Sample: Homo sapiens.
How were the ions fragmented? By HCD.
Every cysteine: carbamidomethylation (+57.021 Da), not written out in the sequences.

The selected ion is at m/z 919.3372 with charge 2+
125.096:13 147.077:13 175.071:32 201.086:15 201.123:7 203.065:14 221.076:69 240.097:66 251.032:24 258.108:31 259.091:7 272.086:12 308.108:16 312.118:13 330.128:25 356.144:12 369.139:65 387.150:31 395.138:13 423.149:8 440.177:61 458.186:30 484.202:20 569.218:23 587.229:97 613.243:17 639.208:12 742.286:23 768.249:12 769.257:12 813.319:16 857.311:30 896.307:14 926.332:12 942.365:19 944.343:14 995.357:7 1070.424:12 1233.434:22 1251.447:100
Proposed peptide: EQEAEPEEQEEDSSSD, near certain
Mods: none; Elemental formula: C70H104N18O40; Calculated monoisotopic mass: 1836.6657 Da; Precursor mass error: -3.2 ppm; Matched intensity: 87%; Source protein: Microfibrillar-associated protein 1 (MFAP1, P55081); Neutral mass: 1836.660 Da
Peak identities:
1251.447,y(11)
587.229,b(5)
221.076,y(2)
240.097,b(2)-H2O
369.139,b(3)-H2O
440.177,b(4)-H2O
175.071,int(SS)
258.108,b(2)
387.150,b(3)
458.186,b(4)
330.128,int(EAE)
569.218,b(5)-H2O
742.286,int(PEEQEE)
1233.434,y(11)-H2O
484.202,int(PEEQ)
942.365,b(8)
613.243,int(PEEQE)
308.108,y(3)
813.319,b(7)
201.086,int(EA)
203.065,y(2)-H2O
896.307,y(8)
147.077,int(SS-CO)
312.118,int(EAE-H2O)
395.138,y(4)
639.208,y(6)
1070.424,b(9)
356.144,int(EPE)
768.249,y(7)
259.091,int(EE)